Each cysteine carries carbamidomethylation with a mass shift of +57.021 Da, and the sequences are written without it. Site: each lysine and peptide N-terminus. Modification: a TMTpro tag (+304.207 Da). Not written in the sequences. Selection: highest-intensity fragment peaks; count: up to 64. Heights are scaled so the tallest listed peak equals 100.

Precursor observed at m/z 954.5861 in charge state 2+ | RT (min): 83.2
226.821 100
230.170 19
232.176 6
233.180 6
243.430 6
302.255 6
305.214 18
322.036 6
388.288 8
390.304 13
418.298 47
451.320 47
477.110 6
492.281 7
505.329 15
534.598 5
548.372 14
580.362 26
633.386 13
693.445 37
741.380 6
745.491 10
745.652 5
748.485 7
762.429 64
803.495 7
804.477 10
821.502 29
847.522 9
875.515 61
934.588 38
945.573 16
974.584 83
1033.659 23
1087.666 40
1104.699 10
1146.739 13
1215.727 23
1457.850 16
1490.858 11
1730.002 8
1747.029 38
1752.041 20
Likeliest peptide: LSQEIVIQLEK 99%
Modified residues: only the fixed ones | Matched intensity: 69% | Bond coverage: 10 of 10 | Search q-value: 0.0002 | Observed mass: 1907.158 Da | Residues whose order the peaks leave open: none
Marked peaks: 305.21 cleaved tag | 390.30 a1 | 418.30 b1 | 451.32 y1 | 505.33 b2 | 580.36 y2 | 633.39 b3 | 693.45 y3 | 762.43 b4 | 803.50 y4-H2O | 804.48 y4-NH3 | 821.50 y4 | 847.52 a5 | 875.52 b5 | 934.59 y5 | 945.57 precursor-H2O^2 | 974.58 b6 | 1033.66 y6 | 1087.67 b7 | 1146.74 y7 | 1215.73 b8 | 1457.85 b10 | 1490.86 y10

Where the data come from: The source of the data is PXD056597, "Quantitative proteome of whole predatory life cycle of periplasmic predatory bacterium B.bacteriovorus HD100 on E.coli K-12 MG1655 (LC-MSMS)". This one is from Bdellovibrio bacteriovorus HD100. Recorded for this sample: strain: HD100 and K-12 MG1655; material: cell pellet; genotype: wild type; medium: Ca/HEPES buffer. Protease used: trypsin. The mass spectrometer used for acquisition was Orbitrap Fusion Lumos.